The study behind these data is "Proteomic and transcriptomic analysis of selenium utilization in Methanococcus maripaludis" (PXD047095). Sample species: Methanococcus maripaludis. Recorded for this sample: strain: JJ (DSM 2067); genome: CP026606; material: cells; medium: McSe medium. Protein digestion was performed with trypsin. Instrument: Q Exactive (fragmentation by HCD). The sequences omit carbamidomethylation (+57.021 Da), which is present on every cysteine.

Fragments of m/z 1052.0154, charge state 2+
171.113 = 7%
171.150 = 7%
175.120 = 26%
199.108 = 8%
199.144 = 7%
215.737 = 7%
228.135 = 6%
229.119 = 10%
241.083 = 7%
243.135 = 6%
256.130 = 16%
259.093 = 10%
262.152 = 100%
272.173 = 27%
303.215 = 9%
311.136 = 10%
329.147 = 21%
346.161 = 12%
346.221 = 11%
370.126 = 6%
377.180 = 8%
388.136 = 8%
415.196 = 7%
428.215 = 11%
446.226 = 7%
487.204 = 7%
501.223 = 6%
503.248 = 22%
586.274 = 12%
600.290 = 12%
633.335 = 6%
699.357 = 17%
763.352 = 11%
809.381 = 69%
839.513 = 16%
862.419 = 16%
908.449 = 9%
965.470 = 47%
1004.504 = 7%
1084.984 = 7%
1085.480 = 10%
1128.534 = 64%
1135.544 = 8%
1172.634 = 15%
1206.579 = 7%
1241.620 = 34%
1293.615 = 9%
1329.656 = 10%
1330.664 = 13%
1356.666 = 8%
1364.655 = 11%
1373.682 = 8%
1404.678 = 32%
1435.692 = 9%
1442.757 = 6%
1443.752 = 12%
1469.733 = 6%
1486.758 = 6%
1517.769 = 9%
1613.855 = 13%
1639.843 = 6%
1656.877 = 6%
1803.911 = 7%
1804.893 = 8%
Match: VVEEELYIYGVPTSFDSR
ID confidence: 90%
PTMs: none
Intensity explained: 57%
Backbone bonds with an ion: 11 of 17
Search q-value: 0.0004
Taxon: Methanococcus maripaludis
Neutral mass: 2102.016 Da
Ion assignments: y1 (175.120); y2 (262.152); y3 (377.180); y7 (809.381); y8 (908.449); y9 (965.470); y10 (1128.534); y11 (1241.620); y12 (1404.678); y13 (1517.769); b2 (199.144); b5 (586.274); b6 (699.357); b7 (862.419); a2 (171.150); internal-PT-CO (171.113); internal-PT (199.108); internal-VE (229.119); internal-EE-H2O (241.083); internal-EL (243.135); internal-EE (259.093); internal-EEE-H2O (370.126); internal-EEE (388.136); internal-VEEE (487.204); internal-EEEL (501.223)